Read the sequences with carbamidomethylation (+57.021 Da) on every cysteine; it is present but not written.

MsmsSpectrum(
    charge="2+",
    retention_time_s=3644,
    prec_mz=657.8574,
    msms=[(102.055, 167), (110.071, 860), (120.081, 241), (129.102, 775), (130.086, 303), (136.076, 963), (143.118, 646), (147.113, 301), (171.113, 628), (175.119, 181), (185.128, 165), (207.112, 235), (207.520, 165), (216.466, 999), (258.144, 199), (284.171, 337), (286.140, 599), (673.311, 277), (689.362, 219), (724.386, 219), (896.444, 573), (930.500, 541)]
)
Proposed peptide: GLDVGAIEYIHK, probability 99%
Formula: C60H95N15O18; Monoisotopic mass: 1313.6980 Da; Precursor mass error: +1.7 ppm; Share of listed intensity explained: 70%; Precursor neutral mass: 1313.700 Da
Peak assignments:
102.055 → imm E
110.071 → imm H
129.102 → y_1-H2O
130.086 → y_1-NH3
136.076 → imm Y
143.118 → a_2
147.113 → y_1
171.113 → b_2
185.128 → internal-AI
258.144 → a_3
284.171 → y_2
286.140 → b_3
689.362 → y_5
930.500 → y_8

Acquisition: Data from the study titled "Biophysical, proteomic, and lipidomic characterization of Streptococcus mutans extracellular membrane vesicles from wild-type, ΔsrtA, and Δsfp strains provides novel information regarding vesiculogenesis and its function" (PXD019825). Species: Streptococcus mutans serotype C. The sample: material: cytoplasmic membrane; medium: Terleckyj defined medium; genotype: srtA deletion. The peptides come from proteins digested with trypsin. Which instrument? Q Exactive HF.